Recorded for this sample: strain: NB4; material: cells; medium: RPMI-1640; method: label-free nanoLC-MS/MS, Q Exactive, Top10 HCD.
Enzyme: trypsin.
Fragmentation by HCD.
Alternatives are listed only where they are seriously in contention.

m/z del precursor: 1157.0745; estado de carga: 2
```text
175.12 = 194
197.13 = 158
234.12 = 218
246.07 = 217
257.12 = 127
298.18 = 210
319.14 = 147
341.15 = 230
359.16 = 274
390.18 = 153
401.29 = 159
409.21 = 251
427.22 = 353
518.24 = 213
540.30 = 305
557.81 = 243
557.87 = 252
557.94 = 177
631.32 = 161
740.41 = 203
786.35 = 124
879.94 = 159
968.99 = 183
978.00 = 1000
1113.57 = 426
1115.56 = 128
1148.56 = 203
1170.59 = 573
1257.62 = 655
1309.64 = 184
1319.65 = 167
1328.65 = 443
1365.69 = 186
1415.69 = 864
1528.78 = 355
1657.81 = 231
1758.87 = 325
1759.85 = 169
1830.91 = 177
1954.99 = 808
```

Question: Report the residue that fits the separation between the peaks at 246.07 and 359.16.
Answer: With a residue mass of 113.08, leucine or isoleucine (L/I) matches the gap of 113.09.

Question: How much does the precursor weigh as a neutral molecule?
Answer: 2312.134 Da, which is the difference m/z − 1.00728 multiplied by 2.

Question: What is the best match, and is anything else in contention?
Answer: [Carbamyl]-DSIPVTELSASGPFESHDLLR (prob. 99%)

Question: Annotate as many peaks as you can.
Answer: {"y1": 175.12, "y3": 401.29, "y6": 740.41, "y9": 1113.57, "y10": 1170.59, "y11": 1257.62, "y12": 1328.65, "y13": 1415.69, "y14": 1528.78, "y15": 1657.81, "y16": 1758.87, "y16 2+": 879.94, "y18": 1954.99, "y18 2+": 978.00, "b2": 246.07, "b3": 359.16, "y18-H2O 2+": 968.99, "b3-H2O": 341.15, "parent-NH3 2+": 1148.56, "int(PV)": 197.13, "int(SIP)": 298.18, "int(PVTE)": 427.22, "int(PVTEL)": 540.30}

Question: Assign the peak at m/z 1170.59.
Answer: What appears at m/z 1170.59 is y10, namely the last 10 residues (GPFESHDLLR), charge 1+.